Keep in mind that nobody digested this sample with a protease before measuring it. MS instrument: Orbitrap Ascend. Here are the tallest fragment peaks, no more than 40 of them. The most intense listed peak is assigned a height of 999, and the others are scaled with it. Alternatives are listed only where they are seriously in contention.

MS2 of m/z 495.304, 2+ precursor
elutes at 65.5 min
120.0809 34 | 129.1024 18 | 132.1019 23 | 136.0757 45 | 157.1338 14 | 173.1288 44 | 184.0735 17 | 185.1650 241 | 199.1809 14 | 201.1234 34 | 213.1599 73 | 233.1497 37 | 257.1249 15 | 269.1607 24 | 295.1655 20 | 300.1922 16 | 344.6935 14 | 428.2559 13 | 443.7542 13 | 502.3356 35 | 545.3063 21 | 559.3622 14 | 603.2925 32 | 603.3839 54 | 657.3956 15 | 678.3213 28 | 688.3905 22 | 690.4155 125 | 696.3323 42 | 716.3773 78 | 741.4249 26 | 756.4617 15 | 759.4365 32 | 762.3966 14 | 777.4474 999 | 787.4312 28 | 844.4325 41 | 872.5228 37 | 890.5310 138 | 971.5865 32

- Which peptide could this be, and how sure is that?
    VLSSTLRTL (0.99)

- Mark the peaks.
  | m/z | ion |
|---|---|
| 132.1019 | y1 |
| 173.1288 | internal-LS-CO |
| 185.1650 | a2 |
| 201.1234 | internal-LS |
| 213.1599 | b2 |
| 233.1497 | y2 |
| 300.1922 | b3 |
| 502.3356 | y4 |
| 603.3839 | y5 |
| 690.4155 | y6 |
| 759.4365 | y7-H2O |
| 777.4474 | y7 |
| 872.5228 | y8-H2O |
| 890.5310 | y8 |

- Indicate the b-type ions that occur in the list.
  b2 and b3.

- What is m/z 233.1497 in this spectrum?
  m/z 233.1497: y2, the last 2 residues (TL), charge 1+.

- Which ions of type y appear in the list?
  y1, y2, y4, y5, y6, y7 and y8.